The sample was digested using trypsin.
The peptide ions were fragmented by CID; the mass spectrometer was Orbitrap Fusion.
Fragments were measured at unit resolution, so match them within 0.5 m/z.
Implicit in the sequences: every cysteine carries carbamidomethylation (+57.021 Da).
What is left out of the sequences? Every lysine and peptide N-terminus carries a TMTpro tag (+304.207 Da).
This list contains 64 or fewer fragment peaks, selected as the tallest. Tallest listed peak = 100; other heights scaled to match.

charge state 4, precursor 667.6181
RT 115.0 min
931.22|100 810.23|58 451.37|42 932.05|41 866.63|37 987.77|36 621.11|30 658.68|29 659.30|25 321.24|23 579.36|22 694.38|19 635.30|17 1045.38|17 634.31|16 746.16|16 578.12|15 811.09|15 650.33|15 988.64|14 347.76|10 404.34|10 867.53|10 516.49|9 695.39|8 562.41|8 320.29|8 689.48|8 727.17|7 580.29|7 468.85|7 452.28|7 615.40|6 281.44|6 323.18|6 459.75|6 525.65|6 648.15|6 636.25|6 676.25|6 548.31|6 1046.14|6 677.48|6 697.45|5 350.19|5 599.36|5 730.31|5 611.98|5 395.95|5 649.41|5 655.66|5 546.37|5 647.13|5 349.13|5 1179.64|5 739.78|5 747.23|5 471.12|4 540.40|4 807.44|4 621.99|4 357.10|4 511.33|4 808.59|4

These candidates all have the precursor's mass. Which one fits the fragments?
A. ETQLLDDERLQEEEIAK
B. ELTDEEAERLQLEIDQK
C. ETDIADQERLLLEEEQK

Option B, ELTDEEAERLQLEIDQK. Count of matched b and y ions: 4 for A, 17 for B and 7 for C.

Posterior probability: 99%
Ions assigned:
347.76: y3²⁺
404.34: y4²⁺
451.37: y1
452.28: y1 isotope
468.85: y5²⁺
562.41: y2-NH3
579.36: y2
580.29: y2 isotope
689.48: b9²⁺
694.38: y3
695.39: y3 isotope
746.16: b10²⁺
807.44: y4
810.23: b11²⁺
866.63: b12²⁺
931.22: b13²⁺
987.77: b14²⁺
1045.38: b15²⁺